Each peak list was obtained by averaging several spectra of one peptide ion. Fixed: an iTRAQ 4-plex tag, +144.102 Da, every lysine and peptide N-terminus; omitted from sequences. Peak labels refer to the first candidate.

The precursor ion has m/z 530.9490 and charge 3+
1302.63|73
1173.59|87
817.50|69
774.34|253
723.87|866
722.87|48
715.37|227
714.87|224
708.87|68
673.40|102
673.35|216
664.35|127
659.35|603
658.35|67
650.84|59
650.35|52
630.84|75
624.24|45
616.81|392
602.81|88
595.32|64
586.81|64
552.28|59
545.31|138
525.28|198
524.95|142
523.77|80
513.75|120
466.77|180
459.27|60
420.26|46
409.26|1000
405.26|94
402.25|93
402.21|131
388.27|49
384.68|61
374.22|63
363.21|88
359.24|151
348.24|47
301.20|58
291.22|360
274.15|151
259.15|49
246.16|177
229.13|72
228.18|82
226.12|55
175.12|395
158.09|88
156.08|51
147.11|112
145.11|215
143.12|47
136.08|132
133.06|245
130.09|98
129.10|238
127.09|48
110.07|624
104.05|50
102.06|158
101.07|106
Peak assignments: 175.12 y1 | 246.16 y2 | 359.24 y3 | 545.31 y5 | 817.50 y6 | 409.26 y6^2+ | 466.77 y7^2+ | 595.32 y9^2+ | 630.84 y10^2+ | 659.35 y11^2+ | 274.15 b1 | 402.21 b3 | 774.34 b6 | 523.77 b7^2+ | 552.28 b8^2+ | 616.81 b9^2+ | 673.35 b10^2+ | 708.87 b11^2+ | 158.09 y1-NH3 | 229.13 y2-NH3 | 586.81 y9-NH3^2+ | 650.35 y11-H2O^2+ | 650.84 y11-NH3^2+ | 664.35 b10-H2O^2+ | 374.22 a3 | 524.95 prec-H2O^3+ | 525.28 prec-NH3^3+ | 459.27 internal-KGE | 101.07 imm. Q | 102.06 imm. E | 145.11 tag ion
Plausible peptides:
1) EGAQEDKGEIAR (secure, 99%)
Modifications: only the fixed ones
Chemical formula: C60[13C]6H111N19[15N]2O24
Backbone bonds with an ion: 10 of 11
Order taken from the database: Q4-E5

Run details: The sample is from Plasmodium falciparum. Fragmented by HCD.